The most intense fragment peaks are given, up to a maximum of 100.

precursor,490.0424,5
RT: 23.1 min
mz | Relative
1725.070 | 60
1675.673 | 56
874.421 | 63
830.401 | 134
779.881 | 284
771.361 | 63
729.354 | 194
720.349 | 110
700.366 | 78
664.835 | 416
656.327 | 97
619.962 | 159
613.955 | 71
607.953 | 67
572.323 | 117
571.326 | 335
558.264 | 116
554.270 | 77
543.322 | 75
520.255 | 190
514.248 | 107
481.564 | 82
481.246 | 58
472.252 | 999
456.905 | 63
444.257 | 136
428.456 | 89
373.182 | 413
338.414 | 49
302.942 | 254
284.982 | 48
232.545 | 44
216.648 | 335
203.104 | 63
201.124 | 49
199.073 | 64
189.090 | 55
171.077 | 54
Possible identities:
1. RSEVVESTTESQDKENSHQKK, probability 0.90
Modified residues: none | Monoisotopic mass: 2445.1732 Da | Error: +1.0 ppm | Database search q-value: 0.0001 | From protein: Telomere-associated protein RIF1 (RIF1, Q5UIP0) | Location: 1421-1441 | Observed mass: 2445.176 Da
What each peak is: 664.835 -> y11^2+ | 729.354 -> y12^2+ | 779.881 -> y13^2+ | 520.255 -> y13^3+ | 830.401 -> y14^2+ | 373.182 -> b3 | 472.252 -> b4 | 571.326 -> b5 | 700.366 -> b6 | 656.327 -> y11-NH3^2+ | 720.349 -> y12-H2O^2+ | 771.361 -> y13-NH3^2+ | 444.257 -> a4 | 171.077 -> internal-ST-H2O | 189.090 -> internal-ST | 203.104 -> internal-TT

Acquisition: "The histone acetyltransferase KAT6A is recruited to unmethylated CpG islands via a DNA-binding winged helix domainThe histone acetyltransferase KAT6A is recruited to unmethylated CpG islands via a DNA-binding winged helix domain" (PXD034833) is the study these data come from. This one is from Homo sapiens. Experimental condition: strain: HEK293; material: cells; extract: FLAG immunoprecipitation. The peptides come from proteins digested with trypsin. For these measurements the instrument was Q Exactive HF and fragmentation was done by HCD.